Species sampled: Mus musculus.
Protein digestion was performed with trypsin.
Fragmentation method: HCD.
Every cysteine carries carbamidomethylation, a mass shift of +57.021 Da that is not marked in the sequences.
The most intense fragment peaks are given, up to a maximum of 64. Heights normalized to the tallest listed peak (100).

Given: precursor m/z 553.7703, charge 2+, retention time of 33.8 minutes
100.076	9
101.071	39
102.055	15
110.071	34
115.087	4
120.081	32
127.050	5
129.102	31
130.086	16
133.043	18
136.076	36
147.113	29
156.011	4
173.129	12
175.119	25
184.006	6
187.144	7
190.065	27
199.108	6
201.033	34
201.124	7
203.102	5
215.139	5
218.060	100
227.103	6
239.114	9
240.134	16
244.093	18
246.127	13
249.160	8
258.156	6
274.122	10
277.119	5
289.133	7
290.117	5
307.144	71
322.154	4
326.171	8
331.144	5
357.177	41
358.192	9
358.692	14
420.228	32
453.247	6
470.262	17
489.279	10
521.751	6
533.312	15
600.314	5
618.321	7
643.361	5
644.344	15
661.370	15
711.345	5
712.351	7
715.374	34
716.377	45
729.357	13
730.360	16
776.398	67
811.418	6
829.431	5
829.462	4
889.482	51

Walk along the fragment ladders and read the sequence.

The 2+ precursor ion, m/z 553.7703, has neutral mass 1105.526 Da.

Starting from water plus a proton (19.018), the y series reads from the C-terminus:
y1 147.113: +128.095 = K
y2 307.144: +160.031 = C(+57.02)
y3 420.228: +113.084 = L/I
y4 533.312: +113.084 = L/I
y5 661.370: +128.058 = Q
y6 776.398: +115.028 = perhaps D
y7 889.482: +113.084 = L/I
From the last y ion to the intact peptide (MH+): 217.05 = a gap that fits C(+57.02) + G (order open)

b ions, from the N-terminus, starting at a proton (1.007):
b2 218.060: +217.053 = a gap that fits C(+57.02) + G (order open)
b3 331.144: +113.084 = L/I

Putting the steps together: <gap 217.053>L<gap 115.028>QLLCK. This is not a full sequence. L = Leu or Ile.

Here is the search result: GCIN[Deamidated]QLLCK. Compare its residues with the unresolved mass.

- GC[Carbamidomethyl]: calculated 217.052, observed 217.053
- N[Deamidated]: calculated 115.027, observed 115.028
The whole peptide comes to 1105.526 Da, against 1105.526 measured.

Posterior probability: 99%
Annotation: 147.113 [y1 +K], 307.144 [y2 +C], 420.228 [y3 +L], 533.312 [y4 +L], 661.370 [y5 +Q], 776.398 [y6 +N[Deamidated]], 889.482 [y7 +I], 218.060 [b2 +GC], 331.144 [b3 +I], 129.102 [y1-H2O], 130.086 [y1-NH3], 289.133 [y2-H2O], 290.117 [y2-NH3], 644.344 [y5-NH3], 190.065 [a2], 357.177 [internal IN[Deamidated]Q], 470.262 [internal IN[Deamidated]QL], 101.071 [imm Q], 133.043 [imm C(cam)]